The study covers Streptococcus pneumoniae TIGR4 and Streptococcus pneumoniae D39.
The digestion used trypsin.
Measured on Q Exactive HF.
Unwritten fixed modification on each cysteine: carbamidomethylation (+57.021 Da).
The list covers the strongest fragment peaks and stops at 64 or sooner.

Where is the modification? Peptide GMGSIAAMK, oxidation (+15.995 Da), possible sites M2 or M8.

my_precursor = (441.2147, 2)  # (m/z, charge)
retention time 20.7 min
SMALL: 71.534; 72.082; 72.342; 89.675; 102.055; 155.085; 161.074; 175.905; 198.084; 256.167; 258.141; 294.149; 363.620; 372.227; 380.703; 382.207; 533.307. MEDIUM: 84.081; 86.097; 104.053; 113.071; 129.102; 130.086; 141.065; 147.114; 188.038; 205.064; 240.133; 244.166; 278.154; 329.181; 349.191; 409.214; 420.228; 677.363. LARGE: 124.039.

Result: site M2, GM[Oxidation]GSIAAMK. For y2 at 278.154, y3 at 349.191 and y4 at 420.228, M2 gives a match and placement on M8 gives none.

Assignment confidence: very high, 99%
Fragment assignments:
84.081  imm. K-NH3
86.097  imm. L/I
104.053  imm. M
129.102  y1-H2O
130.086  y1-NH3
141.065  b2-CH4SO
147.114  y1
205.064  b2
256.167  internal IAA
278.154  y2
329.181  internal GSIA
349.191  y3
409.214  parent-CH4SO(2+)
420.228  y4
533.307  y5
677.363  y7